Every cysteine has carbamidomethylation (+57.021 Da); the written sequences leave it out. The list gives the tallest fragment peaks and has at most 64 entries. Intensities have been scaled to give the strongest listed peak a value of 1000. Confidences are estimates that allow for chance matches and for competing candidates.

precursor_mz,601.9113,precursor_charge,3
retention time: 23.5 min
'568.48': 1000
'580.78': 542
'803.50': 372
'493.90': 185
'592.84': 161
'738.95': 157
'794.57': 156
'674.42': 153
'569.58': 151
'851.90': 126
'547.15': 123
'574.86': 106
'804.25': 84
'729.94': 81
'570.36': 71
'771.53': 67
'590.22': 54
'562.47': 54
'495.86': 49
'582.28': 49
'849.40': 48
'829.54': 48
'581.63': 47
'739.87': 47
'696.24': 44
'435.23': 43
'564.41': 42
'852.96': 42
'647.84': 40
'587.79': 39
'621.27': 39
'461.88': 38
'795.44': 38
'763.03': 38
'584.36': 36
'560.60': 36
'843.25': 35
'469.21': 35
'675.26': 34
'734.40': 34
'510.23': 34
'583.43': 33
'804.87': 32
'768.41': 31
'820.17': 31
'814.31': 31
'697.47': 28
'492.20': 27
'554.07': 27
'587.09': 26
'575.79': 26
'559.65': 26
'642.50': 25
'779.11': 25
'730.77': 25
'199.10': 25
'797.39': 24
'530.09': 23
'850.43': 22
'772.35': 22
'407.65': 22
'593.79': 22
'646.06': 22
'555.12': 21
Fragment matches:
568.48  y14+++
803.50  y13++
738.95  y12++
794.57  y13-H2O++
674.42  y11++
851.90  y14++
729.94  y12-H2O++
696.24  y6
510.23  y4
814.31  b7
199.10  b2
Match: TPEEGYHFM[Oxidation]ADM[Oxidation]TDK, probability 0.99
Elemental formula: C76H110N18O29S2
Theoretical neutral mass: 1802.7128 Da
Intensity explained: 42%
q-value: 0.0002
Protein match: Arylsulfatase AtsD (atsD, A0A2I7W4C5)
Protein's organism: Mycobacterium tuberculosis
Precursor neutral mass: 1802.712 Da
Residues whose order the peaks leave open: G5-H7, F8-M9, A10-D11, M12-K15

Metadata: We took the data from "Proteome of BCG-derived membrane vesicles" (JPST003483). The sample was obtained from Mycobacterium tuberculosis variant bovis BCG. The sample: strain: BCG; material: membrane vesicles; extract: SDS-PAGE in-gel tryptic digest. The digestion used trypsin. The mass spectrometer was LTQ Orbitrap Velos Pro. Low-resolution MS/MS; allow 0.5 m/z on fragment masses.